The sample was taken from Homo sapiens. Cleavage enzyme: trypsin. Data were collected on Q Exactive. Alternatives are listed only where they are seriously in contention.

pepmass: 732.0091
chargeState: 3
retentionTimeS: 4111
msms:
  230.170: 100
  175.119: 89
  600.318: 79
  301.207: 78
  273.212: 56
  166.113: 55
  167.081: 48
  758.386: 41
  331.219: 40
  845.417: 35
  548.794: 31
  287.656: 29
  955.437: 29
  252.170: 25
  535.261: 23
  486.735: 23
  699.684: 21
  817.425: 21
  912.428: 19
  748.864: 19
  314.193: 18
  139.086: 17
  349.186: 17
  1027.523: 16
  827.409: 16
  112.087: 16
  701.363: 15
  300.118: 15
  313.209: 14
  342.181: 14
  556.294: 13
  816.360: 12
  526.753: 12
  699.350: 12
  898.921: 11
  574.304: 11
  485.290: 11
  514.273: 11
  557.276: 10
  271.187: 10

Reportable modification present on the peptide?
Modified: yes (a TMT 6/10/11-plex tag on the N-terminus and phosphorylation on S9).

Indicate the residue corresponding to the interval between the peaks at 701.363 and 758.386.
The interval measures 57.023 and matches glycine (G), residue mass 57.021.

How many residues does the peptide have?
It has 17 residues.

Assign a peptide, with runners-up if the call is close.
[+229.1629]-APSDTGSLS[+79.9663]PPWDQDRR
Reliability: 98%

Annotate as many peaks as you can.
| m/z | ion |
|---|---|
| 230.170 | intact tag |
| 175.119 | y1 |
| 600.318 | b4 |
| 301.207 | b1 |
| 273.212 | a1 |
| 166.113 | y2^2+ |
| 758.386 | b6 |
| 331.219 | y2 |
| 845.417 | b7 |
| 287.656 | y4^2+ |
| 955.437 | y7-NH3 |
| 535.261 | y8^2+ |
| 486.735 | y7^2+ |
| 699.684 | prec-H3PO4^3+ M+1 |
| 817.425 | a7 |
| 748.864 | y13-H3PO4^2+ |
| 314.193 | y2-NH3 |
| 1027.523 | b9-H3PO4 |
| 827.409 | b7-H2O |
| 112.087 | immonium R-NH3 |
| 701.363 | b5 |
| 300.118 | PSD internal |
| 313.209 | y2-H2O |
| 556.294 | y4-H2O |
| 526.753 | y8-NH3^2+ |
| 699.350 | prec-H3PO4^3+ |
| 574.304 | y4 |
| 485.290 | b3 |
| 557.276 | y4-NH3 |

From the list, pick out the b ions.
b1, b3, b4, b5, b6 and b7.

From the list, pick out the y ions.
y1, y2, y4, y7 and y8.

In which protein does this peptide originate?
Melanoma inhibitory activity protein 2 (MIA2, Q96PC5), residues 1196 to 1212.

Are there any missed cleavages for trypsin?
1 altogether: after R16.